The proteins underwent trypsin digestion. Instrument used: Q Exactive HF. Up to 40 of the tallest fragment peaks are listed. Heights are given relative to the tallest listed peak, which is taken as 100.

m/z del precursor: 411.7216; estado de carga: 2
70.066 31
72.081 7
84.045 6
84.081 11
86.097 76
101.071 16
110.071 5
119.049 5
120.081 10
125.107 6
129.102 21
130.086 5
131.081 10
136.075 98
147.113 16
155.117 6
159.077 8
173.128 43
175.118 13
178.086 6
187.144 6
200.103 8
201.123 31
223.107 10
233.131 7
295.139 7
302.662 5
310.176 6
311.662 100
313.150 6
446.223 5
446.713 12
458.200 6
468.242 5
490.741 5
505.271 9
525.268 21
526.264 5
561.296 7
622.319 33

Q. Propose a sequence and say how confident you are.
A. LSPGGTYK (99%)

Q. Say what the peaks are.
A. {"immonium P": 70.066, "immonium K-NH3": 84.081, "immonium L/I": 86.097, "y1-H2O+": 129.102, "y1-NH3+": 130.086, "GT-CO internal": 131.081, "immonium Y": 136.075, "y1+": 147.113, "GT internal": 159.077, "a2+": 173.128, "b2+": 201.123, "y2+": 310.176, "y6++": 311.662, "PGGT internal": 313.150, "y4+": 468.242, "y5+": 525.268, "y6+": 622.319}

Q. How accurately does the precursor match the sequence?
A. Calculation gives m/z 411.7214, hence an error of +0.4 ppm.